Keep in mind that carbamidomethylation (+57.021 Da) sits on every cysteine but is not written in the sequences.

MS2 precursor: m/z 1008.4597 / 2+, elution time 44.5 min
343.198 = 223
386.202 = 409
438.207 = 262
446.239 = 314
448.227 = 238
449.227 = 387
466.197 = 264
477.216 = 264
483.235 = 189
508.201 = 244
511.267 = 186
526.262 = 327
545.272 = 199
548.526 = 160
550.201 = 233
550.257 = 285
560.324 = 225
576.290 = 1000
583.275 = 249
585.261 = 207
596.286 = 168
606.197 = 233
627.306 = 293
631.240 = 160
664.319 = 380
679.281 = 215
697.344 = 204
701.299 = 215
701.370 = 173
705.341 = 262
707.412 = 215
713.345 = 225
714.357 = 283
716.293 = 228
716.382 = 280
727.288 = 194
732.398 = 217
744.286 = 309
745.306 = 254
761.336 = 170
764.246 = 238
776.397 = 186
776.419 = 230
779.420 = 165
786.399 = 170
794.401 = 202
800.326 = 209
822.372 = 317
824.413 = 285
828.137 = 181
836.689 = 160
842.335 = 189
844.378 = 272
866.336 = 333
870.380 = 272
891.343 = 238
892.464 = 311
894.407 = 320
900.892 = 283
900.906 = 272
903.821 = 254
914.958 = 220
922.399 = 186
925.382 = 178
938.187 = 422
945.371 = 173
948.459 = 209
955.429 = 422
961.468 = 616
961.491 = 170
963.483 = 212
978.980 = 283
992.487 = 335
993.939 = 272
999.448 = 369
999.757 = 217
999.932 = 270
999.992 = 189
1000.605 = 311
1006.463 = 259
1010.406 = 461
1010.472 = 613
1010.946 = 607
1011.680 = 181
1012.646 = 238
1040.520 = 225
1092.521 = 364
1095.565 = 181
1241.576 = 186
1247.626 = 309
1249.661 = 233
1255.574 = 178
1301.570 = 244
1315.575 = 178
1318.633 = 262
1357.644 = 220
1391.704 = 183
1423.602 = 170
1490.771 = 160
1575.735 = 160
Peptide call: TNLGNTCYMNATVQCIR [firm]
Precursor mass error: +1.3 ppm
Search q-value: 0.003
Protein: Ubiquitin carboxyl-terminal hydrolase 14 (USP14, P54578)
Measured neutral mass: 2014.905 Da
Order not fixed by the main ion series: T1-N2, N5-C7, N10-A11, T12-V13, C15-R17
Identified fragments:
- b4, 386.202
- y3, 448.227
- y4, 576.290
- b6-H2O, 583.275
- b7-NH3, 744.286
- b7, 761.336
- y6, 776.419
- y14^2, 844.378
- y15^2, 900.906
- y8, 961.491
- precursor-H2O^2, 999.448
- precursor-NH3^2, 999.932
- y9, 1092.521
- y10, 1255.574
- b13-NH3, 1423.602

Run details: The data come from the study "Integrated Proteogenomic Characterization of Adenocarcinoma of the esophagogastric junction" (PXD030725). The material is from Homo sapiens. Experimental condition: material: esophagogastric junction tissue. Peptides were produced with trypsin as the protease. For these measurements the instrument was autoflex.